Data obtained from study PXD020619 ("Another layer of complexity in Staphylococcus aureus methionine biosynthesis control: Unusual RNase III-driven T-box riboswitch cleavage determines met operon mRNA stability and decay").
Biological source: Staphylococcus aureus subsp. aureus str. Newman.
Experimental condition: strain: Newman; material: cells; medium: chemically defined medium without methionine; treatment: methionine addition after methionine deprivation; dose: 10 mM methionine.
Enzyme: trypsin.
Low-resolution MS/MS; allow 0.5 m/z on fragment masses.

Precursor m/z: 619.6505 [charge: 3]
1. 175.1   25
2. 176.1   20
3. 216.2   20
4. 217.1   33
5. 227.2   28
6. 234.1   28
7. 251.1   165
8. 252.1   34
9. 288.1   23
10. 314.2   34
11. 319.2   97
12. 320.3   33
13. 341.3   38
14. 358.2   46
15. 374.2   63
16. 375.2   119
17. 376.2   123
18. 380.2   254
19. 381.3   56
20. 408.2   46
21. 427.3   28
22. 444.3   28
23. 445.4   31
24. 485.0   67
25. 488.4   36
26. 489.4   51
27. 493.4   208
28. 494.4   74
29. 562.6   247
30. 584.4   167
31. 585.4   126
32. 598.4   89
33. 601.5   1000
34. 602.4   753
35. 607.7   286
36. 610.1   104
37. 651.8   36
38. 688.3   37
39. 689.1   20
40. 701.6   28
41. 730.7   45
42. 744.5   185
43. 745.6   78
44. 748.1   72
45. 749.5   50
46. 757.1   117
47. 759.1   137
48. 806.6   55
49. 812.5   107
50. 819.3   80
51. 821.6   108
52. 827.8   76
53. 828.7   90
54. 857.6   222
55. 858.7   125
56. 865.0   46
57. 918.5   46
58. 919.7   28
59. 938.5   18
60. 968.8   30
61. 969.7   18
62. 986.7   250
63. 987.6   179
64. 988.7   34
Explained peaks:
- b2, 216.2
- y3, 341.3
- y6 2+, 375.2
- b12 2+, 651.8
- y13 2+, 688.3
- b13 2+, 701.6
- y6, 749.5
- y14 2+, 757.1
- b14 2+, 759.1
- y7, 806.6
- y15-H2O 2+, 812.5
- y15 2+, 821.6
- b9, 938.5
Match: SKEHANIGTIGH[+57.0215]VDHGK
Confidence: less likely, 35%
Runners-up: anything else, more likely than not, 65%
Precursor neutral mass: 1855.930 Da